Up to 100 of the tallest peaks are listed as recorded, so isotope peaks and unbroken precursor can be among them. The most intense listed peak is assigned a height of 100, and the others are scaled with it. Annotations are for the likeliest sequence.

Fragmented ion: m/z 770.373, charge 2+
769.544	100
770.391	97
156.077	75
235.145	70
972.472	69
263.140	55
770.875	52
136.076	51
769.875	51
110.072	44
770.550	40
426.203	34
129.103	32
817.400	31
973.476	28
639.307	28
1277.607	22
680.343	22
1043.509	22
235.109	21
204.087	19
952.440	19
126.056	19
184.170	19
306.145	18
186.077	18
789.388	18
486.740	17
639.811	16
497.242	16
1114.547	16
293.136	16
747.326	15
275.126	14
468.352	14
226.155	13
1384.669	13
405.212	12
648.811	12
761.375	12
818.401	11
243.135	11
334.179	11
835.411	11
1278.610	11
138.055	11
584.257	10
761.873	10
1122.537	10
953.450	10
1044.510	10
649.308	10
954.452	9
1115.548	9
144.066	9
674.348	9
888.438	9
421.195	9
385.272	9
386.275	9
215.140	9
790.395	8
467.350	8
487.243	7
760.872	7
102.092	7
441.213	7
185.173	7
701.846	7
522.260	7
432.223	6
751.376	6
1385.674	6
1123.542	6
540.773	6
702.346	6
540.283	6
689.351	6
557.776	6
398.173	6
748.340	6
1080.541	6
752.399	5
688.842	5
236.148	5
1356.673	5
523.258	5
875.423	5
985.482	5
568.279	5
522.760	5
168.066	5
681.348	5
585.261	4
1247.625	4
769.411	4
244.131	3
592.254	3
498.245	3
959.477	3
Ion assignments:
ion	m/z
y(1)	156.08
y(2)	293.14
y(4)	421.20
y(5)	584.26
y(6)	747.33
y(7)	875.42
y(8)	972.47
y(8)^2	486.74
y(9)	1043.51
y(9)^2	522.26
y(10)	1114.55
y(10)^2	557.78
y(11)	1277.61
y(11)^2	639.31
y(12)^2	688.84
b(2)	263.14
b(3)	426.20
b(4)	497.24
b(5)	568.28
b(11)	1247.63
b(12)	1384.67
y(2)-18	275.13
a(2)	235.15
a(5)	540.28
a(12)	1356.67
prec-18^2	761.38
int. PK	226.16
int. YA	235.11
int. YAA	306.15
int. VYA	334.18
int. VYAA	405.21
int. PKYYGA	680.34
H immonium	110.07
Y immonium	136.08
a(2) 13C	236.15
y(8)^2 13C	487.24
b(4) 13C	498.25
y(9)^2 13C	522.76
y(9)^2 13C2	523.26
y(5) 13C	585.26
y(11)^2 13C	639.81
int. PKYYGA 13C	681.35
prec-18^2 13C	761.87
y(8) 13C	973.48
y(9) 13C	1044.51
y(10) 13C	1115.55
y(11) 13C	1278.61
b(12) 13C	1385.67
Peptide call: YVYAAPKYYGAHH
Certainty: 0.99
Chemical formula: C75H98N18O18
Monoisotopic mass: 1538.7306 Da
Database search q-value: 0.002
Source protein: Adhesive plaque matrix protein-like (LOC103514031, A0A1S4EHC4)
Precursor neutral mass: 1538.731 Da
Order taken from the database: G10-A11

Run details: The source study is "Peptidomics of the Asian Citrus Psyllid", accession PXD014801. The material is from Diaphorina citri. Proteolytic digestion was not part of the sample preparation. Tandem mass spectra were obtained on Orbitrap Fusion Lumos.